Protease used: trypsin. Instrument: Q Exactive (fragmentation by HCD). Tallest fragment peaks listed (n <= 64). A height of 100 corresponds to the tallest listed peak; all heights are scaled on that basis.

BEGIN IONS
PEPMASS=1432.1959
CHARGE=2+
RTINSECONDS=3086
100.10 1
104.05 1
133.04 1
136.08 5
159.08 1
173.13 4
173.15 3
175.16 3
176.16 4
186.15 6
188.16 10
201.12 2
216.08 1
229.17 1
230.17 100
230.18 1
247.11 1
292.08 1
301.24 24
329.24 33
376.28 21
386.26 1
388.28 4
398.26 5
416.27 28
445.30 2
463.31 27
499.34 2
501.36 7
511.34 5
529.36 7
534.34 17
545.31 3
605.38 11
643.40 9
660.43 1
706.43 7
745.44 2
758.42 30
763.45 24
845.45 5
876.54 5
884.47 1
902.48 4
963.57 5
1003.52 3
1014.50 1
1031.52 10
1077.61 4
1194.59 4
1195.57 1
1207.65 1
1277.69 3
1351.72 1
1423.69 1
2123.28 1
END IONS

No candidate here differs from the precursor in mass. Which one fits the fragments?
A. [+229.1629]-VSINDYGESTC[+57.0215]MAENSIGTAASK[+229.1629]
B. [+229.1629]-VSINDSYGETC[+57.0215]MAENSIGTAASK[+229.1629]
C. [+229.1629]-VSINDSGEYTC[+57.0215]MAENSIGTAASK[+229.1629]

Answer: C
Count of matched b and y ions: 16 for A, 17 for B and 19 for C.

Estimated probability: 99%
Fragment ions:
- 104.05: Imm-M
- 133.04: Imm-C(cam)
- 136.08: Imm-Y
- 159.08: int(GT)
- 173.13: int(SI-28)
- 201.12: int(SI)
- 230.17: tag ion
- 292.08: int(C[+57.0215]M)
- 301.24: a1
- 329.24: b1
- 376.28: y1
- 388.28: a2
- 398.26: b2-18
- 416.27: b2
- 445.30: y2-18
- 463.31: y2
- 501.36: a3
- 511.34: b3-18
- 529.36: b3
- 534.34: y3
- 605.38: y4
- 643.40: b4
- 706.43: y5
- 745.44: y6-18
- 758.42: b5
- 763.45: y6
- 845.45: b6
- 876.54: y7
- 884.47: b7-18
- 902.48: b7
- 963.57: y8
- 1003.52: a8
- 1014.50: b8-17
- 1031.52: b8
- 1077.61: y9
- 1194.59: b9
- 1277.69: y11
- 1423.69: parent-17^2